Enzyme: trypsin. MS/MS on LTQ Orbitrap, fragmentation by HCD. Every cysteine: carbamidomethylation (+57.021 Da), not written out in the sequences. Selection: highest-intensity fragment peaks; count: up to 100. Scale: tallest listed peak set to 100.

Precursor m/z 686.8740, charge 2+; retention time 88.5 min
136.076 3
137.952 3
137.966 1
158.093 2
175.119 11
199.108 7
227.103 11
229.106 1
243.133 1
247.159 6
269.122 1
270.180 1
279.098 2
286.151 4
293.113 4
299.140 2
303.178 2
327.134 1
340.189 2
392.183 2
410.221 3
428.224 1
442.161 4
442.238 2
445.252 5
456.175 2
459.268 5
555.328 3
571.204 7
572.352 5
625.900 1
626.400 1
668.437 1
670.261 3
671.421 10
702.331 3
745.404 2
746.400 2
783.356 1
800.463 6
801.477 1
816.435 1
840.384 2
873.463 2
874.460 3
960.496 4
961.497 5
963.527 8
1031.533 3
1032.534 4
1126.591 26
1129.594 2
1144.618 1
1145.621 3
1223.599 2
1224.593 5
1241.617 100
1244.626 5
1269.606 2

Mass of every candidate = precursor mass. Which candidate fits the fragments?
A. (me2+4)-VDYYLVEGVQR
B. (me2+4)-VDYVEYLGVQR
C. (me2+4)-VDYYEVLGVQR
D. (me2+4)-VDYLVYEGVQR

C, i.e. (me2+4)-VDYYEVLGVQR.

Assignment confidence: probable, 90%
Interpreted peaks: y1 175.12, y2 303.18, y4 459.27, y5 572.35, y6 671.42, y7 800.46, y8 963.53, y9 1126.59, y10 1241.62, b2 247.16, b3 410.22, b5 702.33, y1-NH3 158.09, y2-NH3 286.15, y4-NH3 442.24, y5-NH3 555.33, y10-H2O 1223.60, y10-NH3 1224.59, int VLG 270.18, int DY 279.10, int YE 293.11, int YY-CO 299.14, int YY 327.13, int YEV 392.18, int DYY 442.16, int YYE 456.18, int DYYE 571.20, immonium Y 136.08